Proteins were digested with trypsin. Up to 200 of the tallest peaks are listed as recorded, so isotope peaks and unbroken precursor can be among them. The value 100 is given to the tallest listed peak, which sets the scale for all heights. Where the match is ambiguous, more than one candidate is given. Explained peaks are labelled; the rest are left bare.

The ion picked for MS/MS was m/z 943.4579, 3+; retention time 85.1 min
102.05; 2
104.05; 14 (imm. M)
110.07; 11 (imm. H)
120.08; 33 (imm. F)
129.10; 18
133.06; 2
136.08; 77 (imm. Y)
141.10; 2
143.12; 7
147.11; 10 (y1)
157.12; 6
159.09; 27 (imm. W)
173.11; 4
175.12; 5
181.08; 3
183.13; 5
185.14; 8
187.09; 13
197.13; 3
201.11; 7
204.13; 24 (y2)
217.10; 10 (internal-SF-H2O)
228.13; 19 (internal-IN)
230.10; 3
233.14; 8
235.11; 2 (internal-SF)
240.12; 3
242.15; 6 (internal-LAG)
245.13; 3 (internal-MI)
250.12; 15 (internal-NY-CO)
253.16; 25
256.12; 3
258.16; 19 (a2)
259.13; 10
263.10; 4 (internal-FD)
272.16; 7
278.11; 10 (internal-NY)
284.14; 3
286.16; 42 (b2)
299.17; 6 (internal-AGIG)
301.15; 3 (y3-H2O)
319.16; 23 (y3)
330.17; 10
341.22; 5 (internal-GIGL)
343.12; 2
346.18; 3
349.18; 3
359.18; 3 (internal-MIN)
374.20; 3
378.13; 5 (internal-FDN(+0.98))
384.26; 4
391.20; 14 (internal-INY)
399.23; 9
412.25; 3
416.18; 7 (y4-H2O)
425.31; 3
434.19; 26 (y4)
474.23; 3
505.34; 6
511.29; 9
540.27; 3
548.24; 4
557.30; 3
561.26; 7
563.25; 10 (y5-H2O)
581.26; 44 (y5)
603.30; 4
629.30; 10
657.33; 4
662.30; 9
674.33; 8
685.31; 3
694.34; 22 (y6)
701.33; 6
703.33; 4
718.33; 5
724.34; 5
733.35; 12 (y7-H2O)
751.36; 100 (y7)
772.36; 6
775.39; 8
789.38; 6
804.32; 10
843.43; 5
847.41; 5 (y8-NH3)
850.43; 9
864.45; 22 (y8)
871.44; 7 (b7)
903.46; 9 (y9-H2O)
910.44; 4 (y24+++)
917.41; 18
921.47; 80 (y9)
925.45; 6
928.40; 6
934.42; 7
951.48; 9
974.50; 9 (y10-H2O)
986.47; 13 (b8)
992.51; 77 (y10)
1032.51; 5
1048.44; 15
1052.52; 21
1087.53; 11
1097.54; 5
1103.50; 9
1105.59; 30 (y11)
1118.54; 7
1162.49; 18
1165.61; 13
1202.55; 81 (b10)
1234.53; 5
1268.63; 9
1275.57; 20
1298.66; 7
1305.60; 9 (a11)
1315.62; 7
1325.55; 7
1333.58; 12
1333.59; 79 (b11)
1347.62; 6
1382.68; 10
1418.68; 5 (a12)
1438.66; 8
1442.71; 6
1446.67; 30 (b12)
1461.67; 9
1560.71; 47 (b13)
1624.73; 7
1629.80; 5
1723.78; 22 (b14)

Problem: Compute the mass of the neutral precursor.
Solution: That works out to 2827.352 Da: (m/z − 1.00728) × 3.

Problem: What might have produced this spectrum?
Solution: VWLSFTHDTDMINYLAGIGLFDN(+0.98)GK
Confidence: firm, 99%
Alternatives: none